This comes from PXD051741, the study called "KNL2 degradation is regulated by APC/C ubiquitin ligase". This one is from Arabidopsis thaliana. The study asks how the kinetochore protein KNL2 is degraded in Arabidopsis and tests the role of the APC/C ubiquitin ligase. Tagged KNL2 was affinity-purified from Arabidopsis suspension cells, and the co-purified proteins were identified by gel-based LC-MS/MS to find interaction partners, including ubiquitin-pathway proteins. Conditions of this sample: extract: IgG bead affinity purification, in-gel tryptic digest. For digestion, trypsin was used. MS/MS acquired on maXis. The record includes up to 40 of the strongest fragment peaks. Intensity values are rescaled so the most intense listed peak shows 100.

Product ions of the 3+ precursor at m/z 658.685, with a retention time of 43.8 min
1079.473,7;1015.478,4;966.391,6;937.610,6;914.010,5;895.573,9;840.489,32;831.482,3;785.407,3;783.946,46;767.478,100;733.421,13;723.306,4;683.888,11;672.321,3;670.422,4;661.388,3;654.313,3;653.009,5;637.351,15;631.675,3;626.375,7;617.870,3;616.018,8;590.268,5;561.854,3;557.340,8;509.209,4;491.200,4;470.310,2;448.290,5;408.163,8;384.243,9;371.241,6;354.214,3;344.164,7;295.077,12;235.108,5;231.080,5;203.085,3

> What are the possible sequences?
{"M[Oxidation]M[Oxidation]LTVDENLKPLSVPVR": "very high, 99%"}

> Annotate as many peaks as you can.
y7 at 767.478; y14++ at 783.946; y15++ at 840.489; precursor-CH4SO+++ at 637.351; y13++ at 733.421; b2 at 295.077; y12++ at 683.888; y8 at 895.573; y7++ at 384.243; b3 at 408.163; y5 at 557.340; b3-CH4SO at 344.164; b9 at 1079.473; y11++ at 626.375; b8 at 966.391; y3 at 371.241; y16++ at 914.010; b2-CH4SO at 231.080; precursor-NH3+++ at 653.009; b5-H2O at 590.268; y8++ at 448.290; b4 at 509.209; y6 at 670.422; b6 at 723.306; b9-CH4SO at 1015.478; b4-H2O at 491.200; y15-H2O++ at 831.482; y10++ at 561.854; y3-NH3 at 354.214; y4 at 470.310

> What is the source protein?
26S proteasome non-ATPase regulatory subunit 2 homolog A (RPN1A, Q9SIV2), residues 811 to 827.

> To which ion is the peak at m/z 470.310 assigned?
m/z 470.310 is identified as y4, representing the last 4 residues (VPVR), charge 1+.